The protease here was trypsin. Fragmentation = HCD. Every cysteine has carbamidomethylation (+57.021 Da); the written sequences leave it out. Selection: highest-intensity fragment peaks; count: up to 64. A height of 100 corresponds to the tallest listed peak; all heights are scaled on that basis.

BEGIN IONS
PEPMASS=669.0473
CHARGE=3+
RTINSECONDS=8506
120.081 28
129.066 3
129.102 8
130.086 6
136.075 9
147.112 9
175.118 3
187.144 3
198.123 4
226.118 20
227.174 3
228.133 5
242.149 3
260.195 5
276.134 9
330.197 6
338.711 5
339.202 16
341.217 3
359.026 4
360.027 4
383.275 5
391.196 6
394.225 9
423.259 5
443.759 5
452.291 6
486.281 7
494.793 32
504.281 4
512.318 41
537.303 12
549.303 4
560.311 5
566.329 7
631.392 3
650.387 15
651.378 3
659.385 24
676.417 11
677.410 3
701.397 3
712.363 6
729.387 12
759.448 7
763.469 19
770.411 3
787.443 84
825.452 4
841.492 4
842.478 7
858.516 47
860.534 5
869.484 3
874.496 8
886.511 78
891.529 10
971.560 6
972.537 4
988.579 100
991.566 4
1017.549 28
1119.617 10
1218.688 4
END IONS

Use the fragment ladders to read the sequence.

Precursor m/z 669.0473 at 3+ works out to 2004.120 Da neutral mass.

y series (read from the C-terminus; start 19.018, water plus a proton):
y1 147.112: +128.094 = K
y2 260.195: +113.083 = L/I
y3 423.259: +163.064 = Y
y4 537.303: +114.044 = N
y5 650.387: +113.084 = L/I
y6 763.469: +113.082 = L/I
y7 891.529: +128.060 = Q
y8 988.579: +97.050 = P
y9 1119.617: +131.038 = M
y10 1218.688: +99.071 = V
Intact peptide (MH+) less the final y ion: 786.44 = a gap (residues unknown)

In the b series, reading runs from the N-terminus and begins at a proton (1.007):
b? 383.275: +382.268 = a gap (residues unknown)
b? 512.318: +129.043 = E
b? 659.385: +147.067 = F
b? 787.443: +128.058 = Q
b? 886.511: +99.068 = V
b? 1017.549: +131.038 = M

Reading, N- to C-terminus: (382.268 Da)EFQVMPQLLNYLK (unresolved stretches are given as masses). L is written for L/I.

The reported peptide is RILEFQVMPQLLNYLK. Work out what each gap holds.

The gap of 382.268 is RIL, calculated 382.269.
Total: 2004.123 Da calculated, 2004.120 Da from the precursor.

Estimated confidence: 99%
What each peak is: imm. F at 120.081, y1-18 at 129.102, y1-17 at 130.086, imm. Y at 136.075, y1 at 147.112, int PQ-28 at 198.123, int PQ at 226.118, int IL at 227.174, int QV at 228.133, int QL at 242.149, y2 at 260.195, int FQ at 276.134, b5(2+) at 330.197, int PQL at 339.202, int LLN at 341.217, b3 at 383.275, int LNY at 391.196, b6(2+) at 394.225, y3 at 423.259, b7(2+) at 443.759, y8-17(2+) at 486.281, y8(2+) at 494.793, int LLNY at 504.281, b4 at 512.318, y4 at 537.303, y9(2+) at 560.311, int PQLLN at 566.329, a5 at 631.392, y5 at 650.387, b5 at 659.385, int PQLLNY at 729.387, a6 at 759.448, y6 at 763.469, b6-17 at 770.411, b6 at 787.443, a7 at 858.516, b7-17 at 869.484, y7-17 at 874.496, b7 at 886.511, y7 at 891.529, y8-17 at 971.560, y8 at 988.579, b8 at 1017.549, y9 at 1119.617, y10 at 1218.688